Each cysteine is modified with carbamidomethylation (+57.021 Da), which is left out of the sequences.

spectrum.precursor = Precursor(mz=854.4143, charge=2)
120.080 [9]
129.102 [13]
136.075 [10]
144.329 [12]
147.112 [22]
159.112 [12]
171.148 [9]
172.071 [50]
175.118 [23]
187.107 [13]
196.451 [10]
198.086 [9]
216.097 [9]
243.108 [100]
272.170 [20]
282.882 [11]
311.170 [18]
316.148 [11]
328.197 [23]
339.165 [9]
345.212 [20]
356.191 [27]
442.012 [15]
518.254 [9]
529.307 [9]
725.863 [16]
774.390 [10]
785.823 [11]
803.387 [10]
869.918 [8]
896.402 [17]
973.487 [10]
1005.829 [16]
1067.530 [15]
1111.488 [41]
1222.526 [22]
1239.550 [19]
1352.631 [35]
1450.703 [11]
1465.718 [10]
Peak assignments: 129.10 = y1-H2O; 147.11 = y1; 172.07 = b2; 198.09 = int. QS-H2O; 216.10 = int. QS; 243.11 = b3; 328.20 = a4; 339.17 = b4-NH3; 356.19 = b4; 896.40 = y8; 1111.49 = y10; 1222.53 = y11-NH3; 1239.55 = y11; 1352.63 = y12; 1465.72 = y13
Peptide: GNAILQSQSSTEMDVK (prob. 90%)
PTMs: none | Theoretical neutral mass: 1706.8145 Da | Explained intensity: 56% | Bond coverage: 7 of 15 | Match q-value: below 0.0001 | Protein match: E3 ubiquitin protein ligase (RNF20, A0A671WVH7) | Precursor neutral mass: 1706.814 Da | Residues the ladder does not order: G1-N2, S7-Q8, S9-V15

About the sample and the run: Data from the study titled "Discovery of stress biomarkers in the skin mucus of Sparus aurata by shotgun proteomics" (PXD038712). The sample derives from Sparus aurata. Experimental condition: material: skin mucus; treatment: hypoxia. Digestion was done with trypsin. MS/MS acquired on Q Exactive.